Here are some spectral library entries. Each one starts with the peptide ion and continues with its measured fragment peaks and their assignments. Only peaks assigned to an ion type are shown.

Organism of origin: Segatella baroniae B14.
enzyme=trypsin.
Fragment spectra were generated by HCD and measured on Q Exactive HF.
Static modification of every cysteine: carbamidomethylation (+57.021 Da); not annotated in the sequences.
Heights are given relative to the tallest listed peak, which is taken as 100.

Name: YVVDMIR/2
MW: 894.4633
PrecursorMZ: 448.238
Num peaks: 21
72.08 21 immonium V
86.10 19 immonium L/I
104.05 3 immonium M
136.08 100 immonium Y
158.09 2 y(1)-NH3+
175.12 14 y(1)+
215.10 1 internal VD
235.14 75 a(2)+
247.07 2 internal DM
263.14 15 b(2)+
271.18 5 y(2)-NH3+
288.20 3 y(2)+
346.14 4 internal VDM
402.22 2 y(3)-NH3+
419.24 27 y(3)+
459.23 1 internal VDMI
517.24 2 y(4)-NH3+
534.27 19 y(4)+
616.31 2 y(5)-NH3+
633.34 63 y(5)+
732.41 9 y(6)+
Posterior probability: 0.99

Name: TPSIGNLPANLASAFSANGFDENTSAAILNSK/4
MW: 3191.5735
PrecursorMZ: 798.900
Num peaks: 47
227.18 6 internal IL
228.13 5 internal NL
234.14 16 y(2)+
283.14 31 internal PAN
288.14 7 internal SAF-H2O
306.15 6 internal SAF
331.16 10 y(3)-NH3+
348.19 31 y(3)+
396.22 6 internal NLPA
444.25 6 y(4)-NH3+
461.27 58 y(4)+
570.29 10 b(6)+
574.36 30 y(5)+
582.32 9 internal PSIGNL
645.40 41 y(6)+
655.38 9 a(7)+
665.36 16 b(7)-H2O+
666.35 16 b(7)-NH3+
683.37 76 b(7)+
716.43 40 y(7)+
782.37 6 y(15)-NH3++
803.46 54 y(8)+
851.47 24 b(9)+
886.50 5 y(9)-H2O+
904.51 26 y(9)+
934.94 5 y(18)-NH3++
947.49 14 b(10)-H2O+
948.49 21 b(10)-NH3+
965.51 100 b(10)+
1000.54 8 y(10)-H2O+
1001.53 11 y(10)-NH3+
1018.55 22 y(10)+
1078.60 11 b(11)+
1129.58 8 y(11)-H2O+
1130.57 8 y(11)-NH3+
1147.60 13 y(11)+
1149.61 8 b(12)+
1218.64 7 b(13)-H2O+
1219.64 8 b(13)-NH3+
1244.61 8 y(12)-H2O+
1245.60 13 y(12)-NH3+
1262.62 29 y(12)+
1307.69 7 b(14)+
1409.67 8 y(13)+
1449.68 8 y(14)-NH3+
1466.71 12 y(14)+
1580.75 8 y(15)+
Posterior probability: 0.99

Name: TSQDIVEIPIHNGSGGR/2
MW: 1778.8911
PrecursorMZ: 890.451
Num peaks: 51
175.12 1 y(1)+
189.09 1 b(2)+
201.12 1 internal DI-CO
216.10 1 internal SQ
229.12 3 internal DI
244.09 6 internal QD
299.13 2 b(3)-H2O+
317.14 2 b(3)+
328.19 1 internal DIV
331.12 4 internal SQD
342.20 2 internal IVE
357.18 2 internal QDI
414.16 3 b(4)-H2O+
432.17 20 b(4)+
439.22 1 y(9)-NH3++
444.21 2 internal SQDI
447.73 3 y(9)++
456.24 1 internal QDIV
457.23 2 internal DIVE
504.27 1 y(10)++
517.26 7 a(5)+
527.24 5 b(5)-H2O+
528.23 1 b(5)-NH3+
545.26 9 b(5)+
547.26 6 y(6)+
618.33 2 y(12)++
626.31 2 b(6)-H2O+
644.33 4 b(6)+
674.87 2 y(13)++
684.32 9 y(7)+
732.39 1 y(14)++
745.37 1 a(7)+
755.35 5 b(7)-H2O+
773.37 8 b(7)+
796.41 2 y(15)++
797.40 3 y(8)+
868.44 2 b(8)-H2O+
876.44 2 y(9)-H2O+
877.43 5 y(9)-NH3+
881.45 2 p-H2O++
881.94 2 p-NH3++
886.45 2 b(8)+
894.45 100 y(9)+
990.52 1 y(10)-NH3+
1007.54 20 y(10)+
1118.57 3 y(11)-H2O+
1136.58 32 y(11)+
1218.62 2 y(12)-NH3+
1235.65 35 y(12)+
1348.73 6 y(13)+
1463.76 6 y(14)+
Posterior probability: 0.99

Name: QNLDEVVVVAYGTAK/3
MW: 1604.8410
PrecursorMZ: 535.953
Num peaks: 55
129.10 17 y(1)-H2O+
130.09 7 y(1)-NH3+
136.08 41 immonium Y
143.12 7 internal VA-CO
147.11 14 y(1)+
171.11 6 internal VA
171.15 22 internal VV-CO
199.14 12 internal VV
200.14 7 y(2)-H2O+
201.12 5 y(2)-NH3+
207.11 6 internal AY-CO
218.15 18 y(2)+
226.08 4 b(2)-NH3+
228.13 9 internal NL
229.12 6 internal LD
235.11 6 internal AY
243.11 9 b(2)+
245.08 14 internal DE
270.18 5 internal VVA
304.13 6 internal YGT-H2O
319.20 12 y(3)+
322.14 5 internal YGT
339.17 10 b(3)-NH3+
343.16 4 internal NLD
344.14 9 internal DEV
356.19 8 b(3)+
358.16 4 internal LDE
358.21 10 y(4)-H2O+
376.22 29 y(4)+
453.21 10 b(4)-H2O+
454.19 17 b(4)-NH3+
471.22 6 b(4)+
472.20 11 internal NLDE
521.27 7 y(5)-H2O+
539.28 62 y(5)+
572.27 4 a(5)+
582.25 16 b(5)-H2O+
583.24 18 b(5)-NH3+
592.31 7 y(6)-H2O+
600.26 25 b(5)+
610.32 100 y(6)+
671.34 9 a(6)+
681.32 15 b(6)-H2O+
682.31 24 b(6)-NH3+
691.37 5 y(7)-H2O+
699.33 40 b(6)+
709.39 92 y(7)+
770.40 4 a(7)+
780.39 10 b(7)-H2O+
781.38 14 b(7)-NH3+
798.40 27 b(7)+
808.46 50 y(8)+
880.44 3 b(8)-NH3+
897.46 6 b(8)+
907.52 8 y(9)+
Posterior probability: 0.99

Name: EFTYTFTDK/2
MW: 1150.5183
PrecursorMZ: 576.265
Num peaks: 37
84.04 12 immonium E-H2O
84.08 15 immonium K-NH3
102.06 12 a(1)+
120.08 58 immonium F
129.10 21 y(1)-H2O+
130.09 13 y(1)-NH3+
136.08 79 immonium Y
147.11 28 y(1)+
189.09 4 internal TD-CO
217.08 5 internal TD
237.12 39 internal TY-CO
244.13 5 y(2)-H2O+
247.11 6 internal TY-H2O
249.12 100 a(2)+
259.11 22 b(2)-H2O+
262.14 32 y(2)+
265.12 17 internal TY
277.12 13 b(2)+
345.18 6 y(3)-H2O+
346.14 2 internal FTD-H2O
348.15 9 internal TYT-H2O
350.17 4 a(3)+
360.15 24 b(3)-H2O+
363.19 61 y(3)+
364.15 3 internal FTD
366.17 7 internal TYT
429.20 6 y(7)-H2O++
465.20 6 internal TFTD
492.24 6 y(4)-H2O+
510.26 44 y(4)+
593.29 9 y(5)-H2O+
611.30 83 y(5)+
624.27 3 b(5)-H2O+
756.36 8 y(6)-H2O+
774.37 36 y(6)+
857.40 5 y(7)-H2O+
875.41 36 y(7)+
Posterior probability: 0.99